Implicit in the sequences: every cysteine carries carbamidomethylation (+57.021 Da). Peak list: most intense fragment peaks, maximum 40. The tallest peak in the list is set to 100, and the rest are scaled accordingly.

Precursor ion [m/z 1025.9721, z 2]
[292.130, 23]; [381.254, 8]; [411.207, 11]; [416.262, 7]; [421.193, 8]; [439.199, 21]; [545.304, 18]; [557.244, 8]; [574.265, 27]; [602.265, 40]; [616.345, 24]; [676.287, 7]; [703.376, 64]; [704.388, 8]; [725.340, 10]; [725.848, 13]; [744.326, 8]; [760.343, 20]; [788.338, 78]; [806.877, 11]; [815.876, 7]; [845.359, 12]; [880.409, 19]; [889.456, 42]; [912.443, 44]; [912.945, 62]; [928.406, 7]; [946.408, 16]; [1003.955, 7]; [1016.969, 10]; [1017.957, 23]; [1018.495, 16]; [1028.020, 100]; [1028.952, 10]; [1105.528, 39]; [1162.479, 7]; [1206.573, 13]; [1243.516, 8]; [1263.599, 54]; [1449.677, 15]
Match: GYAFYWGTSEWSAEQIR (almost certain, 99%)
Modifications: none | Elemental formula: C96H127N23O28 | Calculated monoisotopic mass: 2049.9221 Da | Precursor mass error: +3.7 ppm | Share of listed intensity explained: 66% | Bond coverage: 12 of 16 | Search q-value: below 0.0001 | Order not fixed by the main ion series: G1-A3, Q15-R17
Peak labels:
788.34  b6
703.38  y6
1263.60  y11
889.46  y7
602.27  b5
1105.53  y9
574.27  a5
616.35  y5
292.13  b3
439.20  b4
760.34  a6
880.41  y14^2
545.30  y4
1018.50  y8
946.41  b8
1449.68  y12
1206.57  y10
725.85  y12^2 isotope
845.36  b7
806.88  y13^2
725.34  y12^2
1016.97  precursor-18^2
421.19  b4-18
416.26  y3
928.41  b8-18
1162.48  b10

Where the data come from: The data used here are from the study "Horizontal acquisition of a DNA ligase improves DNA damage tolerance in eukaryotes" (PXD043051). Taxonomy: Adineta vaga. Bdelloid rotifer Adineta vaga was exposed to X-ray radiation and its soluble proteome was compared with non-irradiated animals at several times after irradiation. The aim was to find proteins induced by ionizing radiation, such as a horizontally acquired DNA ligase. Conditions of this sample: material: whole animal soluble protein extract. The digesting enzyme was trypsin. The experiment used timsTOF Pro as its mass spectrometer.